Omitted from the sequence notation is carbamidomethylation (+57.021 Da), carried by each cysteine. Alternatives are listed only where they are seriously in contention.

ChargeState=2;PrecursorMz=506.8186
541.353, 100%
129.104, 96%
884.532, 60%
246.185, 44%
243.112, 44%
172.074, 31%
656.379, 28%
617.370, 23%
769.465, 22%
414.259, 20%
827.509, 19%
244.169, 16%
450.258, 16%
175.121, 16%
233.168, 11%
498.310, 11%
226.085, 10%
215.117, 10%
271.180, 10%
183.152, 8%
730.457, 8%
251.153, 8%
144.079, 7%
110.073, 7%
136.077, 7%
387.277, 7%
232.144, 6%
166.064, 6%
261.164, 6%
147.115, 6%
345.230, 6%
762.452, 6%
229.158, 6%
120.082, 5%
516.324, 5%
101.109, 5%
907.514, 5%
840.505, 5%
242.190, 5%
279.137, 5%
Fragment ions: 101.109 = a1, 175.121 = y1, 271.180 = y2-NH3, 387.277 = y3, 414.259 = y7++, 498.310 = y4-H2O, 516.324 = y4, 617.370 = y5, 730.457 = y6, 827.509 = y7, 884.532 = y8
Possible identities:
- KGPLTEVLR: 99%
Calculated mass: 1011.6077 Da; Share of listed intensity explained: 26%; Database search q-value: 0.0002

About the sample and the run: Sample details: material: bacterial cells; medium: meat simulation medium; time: exponential growth phase. The sample was digested using trypsin. Fragmentation: HCD; instrument: Q Exactive HF-X.